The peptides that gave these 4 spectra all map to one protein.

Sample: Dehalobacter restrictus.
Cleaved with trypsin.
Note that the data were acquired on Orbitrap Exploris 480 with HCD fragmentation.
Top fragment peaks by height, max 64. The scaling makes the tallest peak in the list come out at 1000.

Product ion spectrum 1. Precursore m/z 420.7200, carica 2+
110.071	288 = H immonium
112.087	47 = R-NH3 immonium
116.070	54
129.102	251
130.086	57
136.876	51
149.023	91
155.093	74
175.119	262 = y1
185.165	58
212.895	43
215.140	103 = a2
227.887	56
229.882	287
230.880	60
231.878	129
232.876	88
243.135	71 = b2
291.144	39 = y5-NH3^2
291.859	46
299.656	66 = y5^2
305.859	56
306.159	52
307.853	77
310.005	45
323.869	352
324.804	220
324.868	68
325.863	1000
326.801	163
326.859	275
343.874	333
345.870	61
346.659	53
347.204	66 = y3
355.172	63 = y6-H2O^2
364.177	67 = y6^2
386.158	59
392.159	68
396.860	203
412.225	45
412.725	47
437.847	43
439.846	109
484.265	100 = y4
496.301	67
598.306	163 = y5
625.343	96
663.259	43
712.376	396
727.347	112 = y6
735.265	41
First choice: IENHTAR, 98%

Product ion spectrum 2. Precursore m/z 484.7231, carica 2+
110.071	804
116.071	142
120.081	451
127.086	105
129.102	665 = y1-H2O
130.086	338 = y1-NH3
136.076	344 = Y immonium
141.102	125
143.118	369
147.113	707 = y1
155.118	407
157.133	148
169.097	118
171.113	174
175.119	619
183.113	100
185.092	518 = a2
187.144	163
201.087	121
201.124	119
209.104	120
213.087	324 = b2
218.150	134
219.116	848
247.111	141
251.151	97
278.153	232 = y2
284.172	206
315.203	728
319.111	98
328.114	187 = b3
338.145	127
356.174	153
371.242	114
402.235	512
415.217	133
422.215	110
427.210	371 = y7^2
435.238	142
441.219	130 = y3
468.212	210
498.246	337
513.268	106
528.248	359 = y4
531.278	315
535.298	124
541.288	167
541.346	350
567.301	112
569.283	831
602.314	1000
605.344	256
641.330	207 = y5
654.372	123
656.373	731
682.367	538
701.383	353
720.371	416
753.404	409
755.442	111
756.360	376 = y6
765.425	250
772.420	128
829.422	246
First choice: DPDISYMK, 99%
Further peaks fit a co-eluting peptide: FAHAAALAVAESPAK [z=3] - y2 218.15, y3 315.20, b3 356.17, y4 402.24, b5 498.25, y5 531.28, b6 569.28, y6 602.31, b7 682.37, y7 701.38, b8 753.40, y8 772.42

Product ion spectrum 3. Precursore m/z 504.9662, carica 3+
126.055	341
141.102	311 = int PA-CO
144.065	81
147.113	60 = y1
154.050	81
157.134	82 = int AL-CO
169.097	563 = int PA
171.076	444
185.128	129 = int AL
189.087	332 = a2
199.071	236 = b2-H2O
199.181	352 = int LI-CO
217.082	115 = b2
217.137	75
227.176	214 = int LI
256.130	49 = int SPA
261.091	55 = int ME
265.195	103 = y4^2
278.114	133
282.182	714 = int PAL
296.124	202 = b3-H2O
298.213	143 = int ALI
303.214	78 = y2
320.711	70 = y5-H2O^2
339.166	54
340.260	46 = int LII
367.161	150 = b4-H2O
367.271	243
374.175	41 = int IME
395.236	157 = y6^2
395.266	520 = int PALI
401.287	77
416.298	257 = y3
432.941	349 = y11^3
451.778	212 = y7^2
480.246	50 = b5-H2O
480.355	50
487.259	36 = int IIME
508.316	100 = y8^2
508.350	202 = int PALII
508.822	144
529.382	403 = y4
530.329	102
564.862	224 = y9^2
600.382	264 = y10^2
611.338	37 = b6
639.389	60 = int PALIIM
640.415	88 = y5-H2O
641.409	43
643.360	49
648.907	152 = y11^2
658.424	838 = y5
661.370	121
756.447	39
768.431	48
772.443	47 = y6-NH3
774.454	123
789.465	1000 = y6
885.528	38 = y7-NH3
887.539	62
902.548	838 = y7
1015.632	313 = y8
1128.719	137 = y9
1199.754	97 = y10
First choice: ESPALIIMELLRK, 99%

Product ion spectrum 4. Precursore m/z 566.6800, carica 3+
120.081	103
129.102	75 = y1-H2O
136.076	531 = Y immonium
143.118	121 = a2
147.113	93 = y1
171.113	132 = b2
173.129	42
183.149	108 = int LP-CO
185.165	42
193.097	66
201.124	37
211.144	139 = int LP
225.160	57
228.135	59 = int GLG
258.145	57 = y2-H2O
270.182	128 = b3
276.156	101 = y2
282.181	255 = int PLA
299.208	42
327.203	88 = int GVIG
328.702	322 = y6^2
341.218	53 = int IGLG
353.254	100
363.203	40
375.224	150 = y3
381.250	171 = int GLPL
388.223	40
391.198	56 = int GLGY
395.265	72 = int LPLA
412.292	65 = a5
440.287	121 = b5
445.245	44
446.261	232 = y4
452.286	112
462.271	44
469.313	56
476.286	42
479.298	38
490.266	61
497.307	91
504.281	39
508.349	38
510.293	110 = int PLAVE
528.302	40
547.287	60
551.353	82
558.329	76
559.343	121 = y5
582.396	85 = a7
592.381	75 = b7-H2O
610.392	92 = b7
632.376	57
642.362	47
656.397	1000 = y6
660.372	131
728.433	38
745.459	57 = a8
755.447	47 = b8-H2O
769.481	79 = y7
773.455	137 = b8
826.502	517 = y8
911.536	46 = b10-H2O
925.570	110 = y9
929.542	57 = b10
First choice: IGVIGLGYVGLPLAVEK, 98%

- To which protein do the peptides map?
  Nucleotide sugar dehydrogenase (GQ588_13375, A0A857DMD6).

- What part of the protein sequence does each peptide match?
  IENHTAR (22-28), IGVIGLGYVGLPLAVEK (29-45), DPDISYMK (117-124), ESPALIIMELLRK (357-369).

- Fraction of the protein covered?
  45 of 451 residues (10%).